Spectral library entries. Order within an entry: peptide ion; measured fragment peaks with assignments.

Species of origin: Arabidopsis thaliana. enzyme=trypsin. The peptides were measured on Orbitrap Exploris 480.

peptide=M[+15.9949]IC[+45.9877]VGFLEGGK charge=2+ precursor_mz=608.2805
103.043 Th, 6
113.060 Th, 6
120.080 Th, 100 <immonium F>
131.070 Th, 9
133.086 Th, 82
136.076 Th, 91
147.083 Th, 8
165.055 Th, 25
169.133 Th, 31
173.129 Th, 6
175.100 Th, 11
177.113 Th, 21
182.082 Th, 30
195.123 Th, 6
201.131 Th, 9
204.135 Th, 5 <y(2)>
219.136 Th, 7
221.081 Th, 7
221.117 Th, 6
233.132 Th, 73 <a(2)>
239.149 Th, 6
255.181 Th, 7
257.174 Th, 14
261.144 Th, 34
281.198 Th, 5
283.168 Th, 6
318.147 Th, 6
327.202 Th, 5
346.125 Th, 6 <b(3)-CH4SO>
372.188 Th, 7 <y(4)-H2O>
390.199 Th, 17 <y(4)>
410.125 Th, 16 <b(3)>
503.284 Th, 15 <y(5)>
650.349 Th, 7 <y(6)>
707.372 Th, 43 <y(7)>
806.442 Th, 18 <y(8)>
955.440 Th, 53 <y(9)>
1068.529 Th, 6 <y(10)>
1078.497 Th, 13
1078.515 Th, 13
Reliability: 99%